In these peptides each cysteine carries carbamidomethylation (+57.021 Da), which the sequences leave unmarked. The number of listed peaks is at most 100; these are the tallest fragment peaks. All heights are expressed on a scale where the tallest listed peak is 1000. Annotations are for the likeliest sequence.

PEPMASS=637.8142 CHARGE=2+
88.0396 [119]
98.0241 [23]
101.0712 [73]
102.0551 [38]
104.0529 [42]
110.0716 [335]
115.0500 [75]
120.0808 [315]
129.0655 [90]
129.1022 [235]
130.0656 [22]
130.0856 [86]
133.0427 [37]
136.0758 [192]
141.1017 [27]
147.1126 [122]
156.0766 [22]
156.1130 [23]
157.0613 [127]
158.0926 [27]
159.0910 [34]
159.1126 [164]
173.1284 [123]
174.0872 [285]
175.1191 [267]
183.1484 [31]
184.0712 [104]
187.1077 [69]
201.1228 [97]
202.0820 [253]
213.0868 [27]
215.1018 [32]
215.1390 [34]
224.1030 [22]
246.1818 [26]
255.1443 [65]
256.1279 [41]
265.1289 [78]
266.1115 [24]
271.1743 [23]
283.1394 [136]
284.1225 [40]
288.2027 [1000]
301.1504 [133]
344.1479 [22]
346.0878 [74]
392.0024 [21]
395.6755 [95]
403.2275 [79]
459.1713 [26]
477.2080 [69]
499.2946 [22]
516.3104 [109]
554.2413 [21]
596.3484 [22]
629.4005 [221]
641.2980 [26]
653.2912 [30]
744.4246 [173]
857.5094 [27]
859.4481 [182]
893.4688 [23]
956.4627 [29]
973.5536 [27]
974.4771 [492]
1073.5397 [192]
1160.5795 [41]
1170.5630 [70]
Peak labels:
y1	175.1191
y2	288.2027
y3	403.2275
y4	516.3104
y5	629.4005
y6	744.4246
y7	859.4481
y8	974.4771
y9	1073.5397
y10	1160.5795
b2	202.0820
b3	301.1504
y1-NH3	158.0926
y2-NH3	271.1743
y8-H2O	956.4627
b2-H2O	184.0712
b3-H2O	283.1394
b3-NH3	284.1225
a2	174.0872
internal SV-CO	159.1126
internal SV	187.1077
internal VD	215.1018
internal DDI	344.1479
internal DDD	346.0878
internal DDDI	459.1713
imm D	88.0396
Proposed sequence: NSVDDDILDIR
Conf.: 0.99
Other contenders: none found
Mods: none; Formula: C52H87N15O22; Calculated mass: 1273.6150 Da; Share of listed intensity explained: 59%; Backbone bonds with an ion: 10 of 10; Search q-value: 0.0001; Protein match: Fibrinogen C-terminal domain-containing protein (DPMN_186126, A0A9D4DLQ6); Organism: Dreissena polymorpha

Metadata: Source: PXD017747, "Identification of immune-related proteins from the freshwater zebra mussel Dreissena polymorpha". organism=Dreissena polymorpha. Digest: trypsin. Instrument for these spectra: Q Exactive HF.